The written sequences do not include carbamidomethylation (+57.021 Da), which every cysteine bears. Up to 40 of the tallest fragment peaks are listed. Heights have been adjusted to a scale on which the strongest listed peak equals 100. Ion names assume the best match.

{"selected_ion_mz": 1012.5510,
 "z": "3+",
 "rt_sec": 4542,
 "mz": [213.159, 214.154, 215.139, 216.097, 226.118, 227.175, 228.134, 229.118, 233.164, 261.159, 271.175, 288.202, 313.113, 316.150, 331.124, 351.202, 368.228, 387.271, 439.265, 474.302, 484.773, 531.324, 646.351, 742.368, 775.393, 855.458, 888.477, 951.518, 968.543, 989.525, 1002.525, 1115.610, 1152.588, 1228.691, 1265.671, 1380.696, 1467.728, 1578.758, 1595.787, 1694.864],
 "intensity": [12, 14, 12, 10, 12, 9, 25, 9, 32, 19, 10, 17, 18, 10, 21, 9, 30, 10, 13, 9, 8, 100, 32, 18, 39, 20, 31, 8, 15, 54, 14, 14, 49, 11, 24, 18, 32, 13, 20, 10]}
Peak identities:
* 288.202 = y2 +IR
* 387.271 = y3 +V
* 474.302 = y4 +S
* 531.324 = y5 +G
* 646.351 = y6 +D
* 775.393 = y7 +E
* 888.477 = y8 +L
* 989.525 = y9 +T
* 1152.588 = y10 +Y
* 1265.671 = y11 +L
* 1380.696 = y12 +D
* 1467.728 = y13 +S
* 1595.787 = y14 +Q
* 1694.864 = y15 +V
* 261.159 = b2 +FL
* 1002.525 = b9
* 1115.610 = b10 +L
* 1228.691 = b11 +L
* 271.175 = y2-NH3
* 1578.758 = y14-NH3
* 439.265 = b4-H2O
* 233.164 = a2
* 213.159 = int(LV)
* 215.139 = int(TL)
* 216.097 = int(QS)
* 227.175 = int(LL)
* 228.134 = int(VQ)
* 229.118 = int(DL)
* 313.113 = int(QSD-H2O)
* 316.150 = int(SDL)
* 331.124 = int(QSD)
* 368.228 = int(PVK[+43.0058])
Rank 1: FLPVK[+43.0058]ATSDLLLVQSDLYTLEDGSVIR (highly likely)
Formula: C137H223N33O44
Calculated monoisotopic mass: 3034.6227 Da
Bonds covered: 18 of 26
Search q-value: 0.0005
Residues whose order the peaks leave open: F1-L2, P3-D9, I26-R27

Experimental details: Peptides were generated by digestion with trypsin. These are HCD spectra.